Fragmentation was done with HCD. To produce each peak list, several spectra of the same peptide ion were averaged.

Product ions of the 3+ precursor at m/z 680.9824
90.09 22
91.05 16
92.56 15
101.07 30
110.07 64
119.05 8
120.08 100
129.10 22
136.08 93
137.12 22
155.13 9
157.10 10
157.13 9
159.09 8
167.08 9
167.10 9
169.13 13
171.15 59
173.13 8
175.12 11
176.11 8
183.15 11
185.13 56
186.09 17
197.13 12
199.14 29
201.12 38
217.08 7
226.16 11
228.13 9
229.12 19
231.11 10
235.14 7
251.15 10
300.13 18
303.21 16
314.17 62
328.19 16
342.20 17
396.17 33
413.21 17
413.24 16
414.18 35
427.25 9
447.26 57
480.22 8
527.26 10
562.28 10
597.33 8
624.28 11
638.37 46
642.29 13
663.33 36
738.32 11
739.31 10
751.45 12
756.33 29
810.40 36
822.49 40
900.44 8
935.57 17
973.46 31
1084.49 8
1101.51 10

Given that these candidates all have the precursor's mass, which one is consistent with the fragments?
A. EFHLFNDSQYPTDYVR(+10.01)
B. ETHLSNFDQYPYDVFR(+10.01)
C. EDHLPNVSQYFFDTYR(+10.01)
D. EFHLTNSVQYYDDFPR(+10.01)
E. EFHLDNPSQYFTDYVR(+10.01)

Option E. The b and y ion matches total 6 for A, 1 for B, 1 for C, 3 for D and 11 for E.

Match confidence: high
Fragment annotation:
ion	m/z
y1+	185.13
y3+	447.26
y4+	562.28
y5+	663.33
y6+	810.40
y7+	973.46
y8+	1101.51
b3+	414.18
b4+	527.26
b5+	642.29
b6+	756.33
y8-NH3+	1084.49
b3-H2O+	396.17
b5-H2O+	624.28
b6-H2O+	738.32
b6-NH3+	739.31
int. LD-CO	201.12
int. TD	217.08
int. LD	229.12
int. HL	251.15
int. HLDN	480.22
imm(Q)	101.07
imm(H)	110.07
imm(F)	120.08
imm(Y)	136.08